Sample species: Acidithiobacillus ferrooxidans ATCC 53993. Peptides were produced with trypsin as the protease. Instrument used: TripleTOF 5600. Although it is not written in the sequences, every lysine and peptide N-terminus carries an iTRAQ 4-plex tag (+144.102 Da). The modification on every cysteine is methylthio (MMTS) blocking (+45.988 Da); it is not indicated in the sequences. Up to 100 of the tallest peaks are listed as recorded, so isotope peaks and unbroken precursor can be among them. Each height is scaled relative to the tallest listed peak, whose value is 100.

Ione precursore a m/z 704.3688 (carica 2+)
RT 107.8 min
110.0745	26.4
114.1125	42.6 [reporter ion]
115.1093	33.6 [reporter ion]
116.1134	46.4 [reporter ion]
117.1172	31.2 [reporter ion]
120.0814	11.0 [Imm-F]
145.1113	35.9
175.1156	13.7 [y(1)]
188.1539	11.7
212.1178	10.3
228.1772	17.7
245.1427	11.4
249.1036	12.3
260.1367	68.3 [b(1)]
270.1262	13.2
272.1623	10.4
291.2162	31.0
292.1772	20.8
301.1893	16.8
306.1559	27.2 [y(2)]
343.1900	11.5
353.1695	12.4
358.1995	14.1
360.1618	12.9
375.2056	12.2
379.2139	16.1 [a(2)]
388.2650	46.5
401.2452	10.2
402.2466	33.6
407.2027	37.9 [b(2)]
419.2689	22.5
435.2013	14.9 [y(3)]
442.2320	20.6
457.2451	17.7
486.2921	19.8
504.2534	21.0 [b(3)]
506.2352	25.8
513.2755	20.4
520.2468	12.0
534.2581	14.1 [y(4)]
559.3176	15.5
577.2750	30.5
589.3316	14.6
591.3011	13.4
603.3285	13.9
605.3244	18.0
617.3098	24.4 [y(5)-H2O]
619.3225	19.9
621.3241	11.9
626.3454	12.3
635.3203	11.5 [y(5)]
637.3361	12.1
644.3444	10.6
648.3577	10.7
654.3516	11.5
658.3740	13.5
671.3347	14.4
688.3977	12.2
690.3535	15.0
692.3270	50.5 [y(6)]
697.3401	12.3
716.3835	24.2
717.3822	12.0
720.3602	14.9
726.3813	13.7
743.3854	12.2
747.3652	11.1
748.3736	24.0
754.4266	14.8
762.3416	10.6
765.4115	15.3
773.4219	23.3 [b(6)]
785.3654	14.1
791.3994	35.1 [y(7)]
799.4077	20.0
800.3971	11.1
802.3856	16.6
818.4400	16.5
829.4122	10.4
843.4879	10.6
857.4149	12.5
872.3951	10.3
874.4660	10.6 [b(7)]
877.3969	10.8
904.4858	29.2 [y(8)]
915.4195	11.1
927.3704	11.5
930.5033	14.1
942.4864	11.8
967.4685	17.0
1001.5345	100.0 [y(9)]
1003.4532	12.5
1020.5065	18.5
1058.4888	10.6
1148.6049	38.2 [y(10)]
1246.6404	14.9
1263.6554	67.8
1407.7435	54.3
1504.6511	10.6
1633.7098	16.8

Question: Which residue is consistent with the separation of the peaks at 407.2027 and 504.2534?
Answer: The distance between the peaks is 97.0507, which fits the residue mass of proline (P), 97.0528.

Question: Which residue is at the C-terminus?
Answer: R = arginine.

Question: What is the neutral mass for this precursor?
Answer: 1406.723 Da; that is (m/z − 1.00728) times 2.

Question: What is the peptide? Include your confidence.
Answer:
  DFPLVGTVEMR (confident)

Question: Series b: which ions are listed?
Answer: b1, b2, b3, b6 and b7.

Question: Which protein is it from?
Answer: NADH-quinone oxidoreductase subunit C (nuoC, B5EN69), residues 154 to 164.

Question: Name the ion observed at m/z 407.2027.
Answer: m/z 407.2027 corresponds to b(2), i.e. the first 2 residues (DF), charge 1+.